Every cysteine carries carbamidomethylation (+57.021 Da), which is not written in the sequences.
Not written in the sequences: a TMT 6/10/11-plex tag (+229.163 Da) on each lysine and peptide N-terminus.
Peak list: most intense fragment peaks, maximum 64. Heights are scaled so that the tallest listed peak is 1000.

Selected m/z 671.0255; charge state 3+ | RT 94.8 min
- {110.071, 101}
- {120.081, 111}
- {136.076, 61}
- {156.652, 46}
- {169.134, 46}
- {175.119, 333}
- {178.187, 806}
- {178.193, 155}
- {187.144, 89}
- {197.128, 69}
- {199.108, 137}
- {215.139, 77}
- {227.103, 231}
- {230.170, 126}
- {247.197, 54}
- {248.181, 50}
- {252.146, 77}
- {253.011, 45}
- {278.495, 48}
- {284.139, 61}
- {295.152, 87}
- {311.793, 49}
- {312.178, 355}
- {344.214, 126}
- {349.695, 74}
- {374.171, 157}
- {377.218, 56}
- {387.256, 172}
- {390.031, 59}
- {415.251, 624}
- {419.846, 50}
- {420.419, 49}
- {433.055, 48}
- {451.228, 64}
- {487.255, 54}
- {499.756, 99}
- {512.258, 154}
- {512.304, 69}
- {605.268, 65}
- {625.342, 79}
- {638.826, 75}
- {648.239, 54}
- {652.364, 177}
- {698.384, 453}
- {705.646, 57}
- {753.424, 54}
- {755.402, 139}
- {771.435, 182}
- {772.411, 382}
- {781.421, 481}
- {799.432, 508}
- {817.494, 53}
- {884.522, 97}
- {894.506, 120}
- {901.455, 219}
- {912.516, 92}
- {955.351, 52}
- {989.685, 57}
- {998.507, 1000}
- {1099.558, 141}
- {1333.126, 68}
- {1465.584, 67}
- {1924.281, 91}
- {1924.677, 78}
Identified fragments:
m/z 175.119: y1 +R
m/z 312.178: y2 +H
m/z 512.258: y4 +AE
m/z 625.342: y5 +L
m/z 772.411: y6 +F
m/z 901.455: y7 +E
m/z 451.228: y7(2+)
m/z 998.507: y8 +P
m/z 499.756: y8(2+)
m/z 1099.558: y9 +T
m/z 344.214: b1 +N
m/z 415.251: b2 +A
m/z 512.304: b3 +P
m/z 698.384: b4 +W
m/z 799.432: b5 +T
m/z 912.516: b6 +L
m/z 295.152: y2-NH3
m/z 781.421: b5-H2O
m/z 894.506: b6-H2O
m/z 387.256: a2
m/z 771.435: a5
m/z 884.522: a6
m/z 187.144: int TL-CO
m/z 197.128: int TL-H2O
m/z 199.108: int TP
m/z 215.139: int TL
m/z 227.103: int PE
m/z 284.139: int PW
m/z 374.171: int PEF
m/z 487.255: int PEFL
m/z 110.071: immonium H
m/z 120.081: immonium F
m/z 230.170: cleaved tag
Top candidate: NAPWTLTPEFLAEHR
Reliability: 0.99
Could also be: -
Elemental formula: C90[13C]4H140N23[15N]O25
Bond coverage: 13 of 14
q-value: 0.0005
Source protein: Choline-phosphate cytidylyltransferase A (PCYT1A, P49585)
Protein's organism: Homo sapiens
Order not fixed by the main ion series: A12-E13

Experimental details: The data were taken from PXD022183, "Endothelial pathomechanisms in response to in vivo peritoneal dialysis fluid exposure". The sample derives from Homo sapiens. Proteolysis was carried out with trypsin. MS/MS on Q Exactive, fragmentation by HCD.